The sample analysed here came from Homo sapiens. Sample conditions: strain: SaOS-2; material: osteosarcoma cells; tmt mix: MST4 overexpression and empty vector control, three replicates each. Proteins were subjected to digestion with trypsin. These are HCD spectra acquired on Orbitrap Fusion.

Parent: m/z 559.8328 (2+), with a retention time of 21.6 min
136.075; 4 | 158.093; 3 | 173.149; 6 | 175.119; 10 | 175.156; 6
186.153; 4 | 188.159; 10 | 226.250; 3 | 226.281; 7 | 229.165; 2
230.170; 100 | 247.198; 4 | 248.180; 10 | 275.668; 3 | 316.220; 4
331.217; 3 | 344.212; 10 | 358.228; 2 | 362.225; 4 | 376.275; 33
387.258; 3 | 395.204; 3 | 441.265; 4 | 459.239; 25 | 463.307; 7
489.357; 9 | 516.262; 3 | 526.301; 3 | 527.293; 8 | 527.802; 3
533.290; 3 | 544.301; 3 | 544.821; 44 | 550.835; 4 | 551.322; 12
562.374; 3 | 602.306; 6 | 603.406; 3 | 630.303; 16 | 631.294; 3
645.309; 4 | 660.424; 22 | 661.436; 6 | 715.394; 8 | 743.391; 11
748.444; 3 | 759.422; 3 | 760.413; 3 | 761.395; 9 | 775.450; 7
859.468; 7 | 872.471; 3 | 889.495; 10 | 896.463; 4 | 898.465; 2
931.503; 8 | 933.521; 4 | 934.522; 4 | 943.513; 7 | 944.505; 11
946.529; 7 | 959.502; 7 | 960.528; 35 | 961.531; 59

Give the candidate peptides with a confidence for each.
[Acetyl]-M[Oxidation]LRGNLK[TMT6plex], probability 0.95

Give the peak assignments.
230.170 is tag ion, 376.275 is y1, 459.239 is b3, 489.357 is y2, 516.262 is b4, 550.835 is precursor-H2O++, 551.322 is precursor-NH3++, 602.306 is a5, 603.406 is y3, 630.303 is b5, 660.424 is y4, 715.394 is a6, 743.391 is b6

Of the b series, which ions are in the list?
b3, b4, b5 and b6.